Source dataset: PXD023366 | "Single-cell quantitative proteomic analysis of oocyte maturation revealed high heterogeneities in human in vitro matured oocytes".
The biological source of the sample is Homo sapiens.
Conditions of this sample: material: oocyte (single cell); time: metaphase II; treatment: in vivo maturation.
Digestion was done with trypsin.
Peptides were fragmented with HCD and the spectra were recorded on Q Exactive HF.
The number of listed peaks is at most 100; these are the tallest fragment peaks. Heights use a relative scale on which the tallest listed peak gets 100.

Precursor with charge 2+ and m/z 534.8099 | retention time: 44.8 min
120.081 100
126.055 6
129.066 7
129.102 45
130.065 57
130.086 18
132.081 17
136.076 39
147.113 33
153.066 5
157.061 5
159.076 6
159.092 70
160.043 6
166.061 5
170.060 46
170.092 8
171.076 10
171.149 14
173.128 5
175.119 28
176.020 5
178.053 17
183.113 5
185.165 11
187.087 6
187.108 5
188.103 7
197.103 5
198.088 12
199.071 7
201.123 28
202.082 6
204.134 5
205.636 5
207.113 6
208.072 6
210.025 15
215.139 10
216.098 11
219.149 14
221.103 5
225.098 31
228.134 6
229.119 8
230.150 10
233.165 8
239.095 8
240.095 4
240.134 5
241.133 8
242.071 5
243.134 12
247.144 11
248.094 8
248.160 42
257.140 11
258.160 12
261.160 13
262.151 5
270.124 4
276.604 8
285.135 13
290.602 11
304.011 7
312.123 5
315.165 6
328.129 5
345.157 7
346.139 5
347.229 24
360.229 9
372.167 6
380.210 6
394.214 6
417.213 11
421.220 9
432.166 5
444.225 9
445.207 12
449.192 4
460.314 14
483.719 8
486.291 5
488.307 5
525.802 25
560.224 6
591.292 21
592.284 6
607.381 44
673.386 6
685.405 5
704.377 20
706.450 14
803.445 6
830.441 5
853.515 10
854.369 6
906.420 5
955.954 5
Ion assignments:
120.081  imm(F)
129.102  y1-H2O
130.086  y1-NH3
147.113  y1
188.103  a2
198.088  b2-H2O
199.071  b2-NH3
216.098  b2
230.150  y2-H2O
248.160  y2
345.157  b3-H2O
346.139  b3-NH3
347.229  y3
360.229  int. VFI
394.214  int. FVF
444.225  b4-H2O
445.207  b4-NH3
460.314  y4
525.802  prec-H2O++
591.292  b5-H2O
607.381  y5
704.377  b6-H2O
706.450  y6
803.445  b7-H2O
853.515  y7
Candidates:
#1 QSFVFIVTK: 99%
Calculated mass: 1067.6015 Da; Precursor error: +3.5 ppm; Matched intensity: 39%; Bonds covered: 7 of 8; Taxon: Homo sapiens; Order not shown by the fragments: Q1-S2